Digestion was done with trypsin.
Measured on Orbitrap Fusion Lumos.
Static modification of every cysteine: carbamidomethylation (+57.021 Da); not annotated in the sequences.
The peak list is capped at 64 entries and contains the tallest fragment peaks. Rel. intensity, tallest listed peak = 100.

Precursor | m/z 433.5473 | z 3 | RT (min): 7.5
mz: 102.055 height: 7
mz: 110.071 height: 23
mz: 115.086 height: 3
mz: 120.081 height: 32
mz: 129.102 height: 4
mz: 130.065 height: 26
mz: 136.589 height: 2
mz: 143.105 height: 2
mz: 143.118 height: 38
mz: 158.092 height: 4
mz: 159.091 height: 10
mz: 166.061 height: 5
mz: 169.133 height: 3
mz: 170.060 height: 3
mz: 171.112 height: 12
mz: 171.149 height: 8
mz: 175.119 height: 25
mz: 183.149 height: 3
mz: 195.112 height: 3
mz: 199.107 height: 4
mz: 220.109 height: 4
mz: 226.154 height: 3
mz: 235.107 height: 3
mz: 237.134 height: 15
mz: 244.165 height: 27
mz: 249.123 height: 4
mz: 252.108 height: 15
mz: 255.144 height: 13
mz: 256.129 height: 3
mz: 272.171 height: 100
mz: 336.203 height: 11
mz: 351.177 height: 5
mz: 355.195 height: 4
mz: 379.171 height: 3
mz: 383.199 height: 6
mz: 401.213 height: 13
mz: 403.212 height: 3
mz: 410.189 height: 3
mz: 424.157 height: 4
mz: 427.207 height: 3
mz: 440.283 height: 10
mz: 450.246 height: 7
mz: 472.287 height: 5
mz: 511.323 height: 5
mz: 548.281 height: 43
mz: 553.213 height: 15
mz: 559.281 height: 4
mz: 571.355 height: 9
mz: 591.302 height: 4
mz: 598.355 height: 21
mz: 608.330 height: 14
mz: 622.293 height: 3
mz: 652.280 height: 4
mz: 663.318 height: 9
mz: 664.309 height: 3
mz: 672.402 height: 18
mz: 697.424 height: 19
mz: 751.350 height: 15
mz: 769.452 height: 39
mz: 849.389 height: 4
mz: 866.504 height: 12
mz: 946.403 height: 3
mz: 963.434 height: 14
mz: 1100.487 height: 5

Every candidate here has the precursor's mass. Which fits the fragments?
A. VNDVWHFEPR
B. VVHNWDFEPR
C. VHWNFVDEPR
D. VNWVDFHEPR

Result: B, VVHNWDFEPR. Ion matches (b and y): 6 for A, 12 for B, 5 for C and 4 for D.

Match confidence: 99%
Fragment ions:
| m/z | ion |
|---|---|
| 102.06 | imm(E) |
| 110.07 | imm(H) |
| 120.08 | imm(F) |
| 136.59 | y2++ |
| 158.09 | y1-NH3 |
| 159.09 | imm(W) |
| 171.15 | a2 |
| 175.12 | y1 |
| 237.13 | internal-VH |
| 252.11 | internal-HN |
| 255.14 | y2-NH3 |
| 272.17 | y2 |
| 336.20 | b3 |
| 351.18 | internal-VHN |
| 383.20 | y3-H2O |
| 401.21 | y3 |
| 450.25 | b4 |
| 548.28 | y4 |
| 553.21 | internal-HNWD |
| 663.32 | y5 |
| 751.35 | b6 |
| 849.39 | y6 |
| 946.40 | y7-NH3 |
| 963.43 | y7 |
| 1100.49 | y8 |